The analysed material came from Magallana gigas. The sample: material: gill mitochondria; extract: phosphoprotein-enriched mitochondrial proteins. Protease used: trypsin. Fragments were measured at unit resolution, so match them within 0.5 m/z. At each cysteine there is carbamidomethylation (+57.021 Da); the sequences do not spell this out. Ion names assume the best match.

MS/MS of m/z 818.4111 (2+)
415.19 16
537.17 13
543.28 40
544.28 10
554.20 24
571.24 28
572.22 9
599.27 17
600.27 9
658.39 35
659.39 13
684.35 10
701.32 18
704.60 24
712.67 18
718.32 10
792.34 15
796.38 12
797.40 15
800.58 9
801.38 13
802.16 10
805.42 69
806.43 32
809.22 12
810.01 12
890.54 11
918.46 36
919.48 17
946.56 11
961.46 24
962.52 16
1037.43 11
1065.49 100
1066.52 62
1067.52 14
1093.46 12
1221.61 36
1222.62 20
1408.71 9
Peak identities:
- b3, 415.19
- y5, 543.28
- y5 iso1, 544.28
- b5-NH3, 554.20
- b5, 571.24
- b5 iso1, 572.22
- y6, 658.39
- y6 iso1, 659.39
- b6-NH3, 701.32
- y12²⁺, 704.60
- b6, 718.32
- y7, 805.42
- y7 iso1, 806.43
- precursor-H2O²⁺, 809.22
- y8, 918.46
- y8 iso1, 919.48
- b8-NH3, 961.46
- b8-NH3 iso1, 962.52
- y9, 1065.49
- y9 iso1, 1066.52
- b9, 1093.46
- y11, 1221.61
- y11 iso1, 1222.62
Suggested sequence: NNWGVFIFDPDLAK (confidence 0.99)
PTMs: none; Molecular formula: C78H110N18O21; Calculated monoisotopic mass: 1634.8093 Da; Precursor mass error: -1.0 ppm; Cleavages seen: 7 of 13; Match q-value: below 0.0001; From protein: Cytochrome P450 10 (A0A8W8JEC6); Neutral mass: 1634.808 Da